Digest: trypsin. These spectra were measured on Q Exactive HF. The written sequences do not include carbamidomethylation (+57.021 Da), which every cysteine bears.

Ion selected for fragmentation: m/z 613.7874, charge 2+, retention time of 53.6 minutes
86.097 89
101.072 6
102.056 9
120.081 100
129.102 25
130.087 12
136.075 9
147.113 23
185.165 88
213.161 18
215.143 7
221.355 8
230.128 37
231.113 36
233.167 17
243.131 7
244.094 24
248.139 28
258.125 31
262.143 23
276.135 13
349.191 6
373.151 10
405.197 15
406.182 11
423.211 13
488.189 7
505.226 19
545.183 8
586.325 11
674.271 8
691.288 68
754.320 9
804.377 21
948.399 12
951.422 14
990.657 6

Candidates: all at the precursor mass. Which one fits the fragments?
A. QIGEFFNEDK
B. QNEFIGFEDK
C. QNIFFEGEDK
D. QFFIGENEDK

D, i.e. QFFIGENEDK. Matched b and y ion counts: 3 for A, 2 for B, 2 for C and 6 for D.

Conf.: 99%
Assignments:
mz,ion
147.113,y(1)
262.143,y(2)
505.226,y(4)
691.288,y(6)
804.377,y(7)
276.135,b(2)
129.102,y(1)-H2O
130.087,y(1)-NH3
674.271,y(6)-NH3
258.125,b(2)-H2O
405.197,b(3)-H2O
406.182,b(3)-NH3
101.072,a(1)
248.139,a(2)
244.094,int. EN
86.097,imm L/I
102.056,imm E
120.081,imm F